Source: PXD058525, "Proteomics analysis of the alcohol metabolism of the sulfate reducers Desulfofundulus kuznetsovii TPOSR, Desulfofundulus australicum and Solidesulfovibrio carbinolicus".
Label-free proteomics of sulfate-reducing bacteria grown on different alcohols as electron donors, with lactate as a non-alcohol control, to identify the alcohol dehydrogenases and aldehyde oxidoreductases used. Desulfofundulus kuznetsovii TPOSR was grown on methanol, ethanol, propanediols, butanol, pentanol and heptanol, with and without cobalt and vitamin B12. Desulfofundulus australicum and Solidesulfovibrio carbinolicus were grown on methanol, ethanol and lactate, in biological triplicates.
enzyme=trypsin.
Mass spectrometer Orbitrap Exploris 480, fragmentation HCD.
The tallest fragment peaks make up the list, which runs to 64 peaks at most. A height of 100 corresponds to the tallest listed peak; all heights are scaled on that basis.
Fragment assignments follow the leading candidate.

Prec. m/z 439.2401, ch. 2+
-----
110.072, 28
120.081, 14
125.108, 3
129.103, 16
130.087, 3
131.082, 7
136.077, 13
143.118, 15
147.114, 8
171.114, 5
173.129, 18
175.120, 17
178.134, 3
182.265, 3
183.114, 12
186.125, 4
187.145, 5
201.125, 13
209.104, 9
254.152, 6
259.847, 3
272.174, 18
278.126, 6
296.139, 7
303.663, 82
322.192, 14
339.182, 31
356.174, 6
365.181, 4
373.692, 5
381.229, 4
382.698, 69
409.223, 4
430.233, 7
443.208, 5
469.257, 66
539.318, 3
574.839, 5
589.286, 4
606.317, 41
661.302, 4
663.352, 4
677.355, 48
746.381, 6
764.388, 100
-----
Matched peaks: 175.12 [y1], 322.19 [y2], 469.26 [y3], 606.32 [y4], 303.66 [y4^2], 677.36 [y5], 339.18 [y5^2], 764.39 [y6], 382.70 [y6^2], 201.13 [b2], 409.22 [b4], 589.29 [y4-17], 746.38 [y6-18], 373.69 [y6-18^2], 183.11 [b2-18], 254.15 [b3-18], 173.13 [a2], 381.23 [a4], 430.23 [parent-18^2], 209.10 [internal AH], 278.13 [internal SAH-18], 296.14 [internal SAH], 356.17 [internal AHF], 443.21 [internal SAHF], 110.07 [immonium H], 120.08 [immonium F]
Best candidate: ISAHFFR
Conf.: almost certain, 99%
Mass error: +5.7 ppm
Cleavages seen: 6 of 6
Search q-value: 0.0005
Neutral mass: 876.466 Da